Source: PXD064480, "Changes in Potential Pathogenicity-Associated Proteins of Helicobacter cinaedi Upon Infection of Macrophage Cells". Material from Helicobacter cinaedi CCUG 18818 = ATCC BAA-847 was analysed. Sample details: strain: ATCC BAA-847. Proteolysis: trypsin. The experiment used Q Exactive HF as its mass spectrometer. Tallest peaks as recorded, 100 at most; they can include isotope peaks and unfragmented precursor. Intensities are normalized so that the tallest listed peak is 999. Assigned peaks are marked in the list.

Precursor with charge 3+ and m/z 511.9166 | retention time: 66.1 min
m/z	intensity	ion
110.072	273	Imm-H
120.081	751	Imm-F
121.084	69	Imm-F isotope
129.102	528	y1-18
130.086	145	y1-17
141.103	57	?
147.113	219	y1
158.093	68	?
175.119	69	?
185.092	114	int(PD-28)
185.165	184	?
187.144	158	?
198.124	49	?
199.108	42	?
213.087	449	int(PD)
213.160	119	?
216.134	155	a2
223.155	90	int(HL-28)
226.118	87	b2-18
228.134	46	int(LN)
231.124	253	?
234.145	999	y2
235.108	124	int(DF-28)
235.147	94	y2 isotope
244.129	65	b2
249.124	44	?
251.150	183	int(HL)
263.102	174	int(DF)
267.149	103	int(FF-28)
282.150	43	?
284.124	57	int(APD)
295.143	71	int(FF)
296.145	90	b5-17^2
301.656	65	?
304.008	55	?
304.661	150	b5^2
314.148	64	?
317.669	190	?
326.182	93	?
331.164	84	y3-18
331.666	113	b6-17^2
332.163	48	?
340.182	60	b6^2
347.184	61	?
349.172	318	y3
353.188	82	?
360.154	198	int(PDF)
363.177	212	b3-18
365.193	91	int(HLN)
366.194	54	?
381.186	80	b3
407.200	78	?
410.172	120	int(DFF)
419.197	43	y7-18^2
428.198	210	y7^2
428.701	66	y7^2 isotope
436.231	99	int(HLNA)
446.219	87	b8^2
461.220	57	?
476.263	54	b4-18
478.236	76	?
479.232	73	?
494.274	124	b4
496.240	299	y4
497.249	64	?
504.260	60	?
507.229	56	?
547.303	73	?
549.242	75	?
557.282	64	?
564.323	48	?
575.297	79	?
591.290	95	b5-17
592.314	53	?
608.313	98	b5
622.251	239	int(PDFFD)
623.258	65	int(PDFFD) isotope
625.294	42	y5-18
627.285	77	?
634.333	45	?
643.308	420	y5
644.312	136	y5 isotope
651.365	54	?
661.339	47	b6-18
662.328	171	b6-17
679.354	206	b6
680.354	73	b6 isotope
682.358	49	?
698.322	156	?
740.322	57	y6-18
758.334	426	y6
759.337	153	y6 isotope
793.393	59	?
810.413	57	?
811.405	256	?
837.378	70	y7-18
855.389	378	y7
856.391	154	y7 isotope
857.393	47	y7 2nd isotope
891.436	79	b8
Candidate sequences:
#1 DKHLNAPDFFDSK	firm
Chemical formula: C69H100N18O22 | Precursor mass error: +1.3 ppm | Intensity explained: 75% | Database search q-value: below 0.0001 | Protein: YceI-like domain protein (HCBAA847_0086, A0AAI8QF86) | Residues: 82-94 | Species: Helicobacter cinaedi